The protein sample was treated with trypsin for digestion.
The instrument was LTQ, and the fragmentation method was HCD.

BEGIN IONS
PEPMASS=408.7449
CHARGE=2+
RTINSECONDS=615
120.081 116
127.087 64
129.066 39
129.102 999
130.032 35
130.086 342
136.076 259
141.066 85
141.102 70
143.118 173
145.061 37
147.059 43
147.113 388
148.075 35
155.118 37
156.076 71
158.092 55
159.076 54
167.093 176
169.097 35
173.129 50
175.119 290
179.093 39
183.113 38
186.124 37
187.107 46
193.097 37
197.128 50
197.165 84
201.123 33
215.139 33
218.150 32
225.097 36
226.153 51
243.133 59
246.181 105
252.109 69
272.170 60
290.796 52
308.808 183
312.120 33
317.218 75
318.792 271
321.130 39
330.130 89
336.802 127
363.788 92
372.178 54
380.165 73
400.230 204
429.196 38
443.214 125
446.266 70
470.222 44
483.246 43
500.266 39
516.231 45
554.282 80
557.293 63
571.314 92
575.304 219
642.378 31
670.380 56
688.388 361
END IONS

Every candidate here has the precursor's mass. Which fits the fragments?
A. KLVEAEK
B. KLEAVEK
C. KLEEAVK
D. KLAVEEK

C, namely KLEEAVK.

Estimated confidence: 0.99
Labelled peaks: y1-H2O at 129.102; y1-NH3 at 130.086; y1 at 147.113; y2 at 246.181; int(EEA-H2O) at 312.120; y3 at 317.218; int(EEA) at 330.130; int(LEE) at 372.178; precursor-NH3++ at 400.230; int(EEAV) at 429.196; int(LEEA) at 443.214; y4 at 446.266; b4-NH3 at 483.246; b4 at 500.266; b5-NH3 at 554.282; y5-H2O at 557.293; b5 at 571.314; y5 at 575.304; a6 at 642.378; b6 at 670.380; y6 at 688.388